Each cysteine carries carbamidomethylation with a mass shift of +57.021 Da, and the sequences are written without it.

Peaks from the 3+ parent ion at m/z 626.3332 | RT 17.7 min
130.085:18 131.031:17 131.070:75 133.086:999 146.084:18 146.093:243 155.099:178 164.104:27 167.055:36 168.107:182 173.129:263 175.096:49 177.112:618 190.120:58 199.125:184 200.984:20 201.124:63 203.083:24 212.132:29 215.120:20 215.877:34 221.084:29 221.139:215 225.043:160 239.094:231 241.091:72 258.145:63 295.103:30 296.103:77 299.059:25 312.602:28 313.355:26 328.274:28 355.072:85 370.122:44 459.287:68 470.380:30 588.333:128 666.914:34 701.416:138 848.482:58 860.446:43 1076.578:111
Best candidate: SIGEVMAIGGNFLEALQK (0.90)
Mods: none
Formula: C83H137N21O26S
Cleavages seen: 7 of 17
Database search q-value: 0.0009
Source protein: Carbamoyl phosphate synthase large chain (carB, O25577)
Position in protein: 376-393
Observed mass: 1875.978 Da
Stretches of unproven order: S1-I2, E4-I8, G9-N11, A15-K18
Peak identities:
  459.287 y4+
  588.333 y5+
  701.416 y6+
  848.482 y7+
  1076.578 y10+
  201.124 b2+
  258.145 b3+
  130.085 y1-NH3+
  173.129 a2+

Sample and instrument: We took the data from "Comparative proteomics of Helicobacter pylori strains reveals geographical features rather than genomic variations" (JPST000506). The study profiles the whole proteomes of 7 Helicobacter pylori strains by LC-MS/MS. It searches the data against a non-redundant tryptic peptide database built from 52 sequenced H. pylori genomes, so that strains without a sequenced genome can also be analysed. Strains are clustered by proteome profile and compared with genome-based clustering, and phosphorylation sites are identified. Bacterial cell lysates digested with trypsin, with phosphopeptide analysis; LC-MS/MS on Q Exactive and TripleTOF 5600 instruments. Experimental condition: organism: Helicobacter pylori. Proteins were digested with trypsin.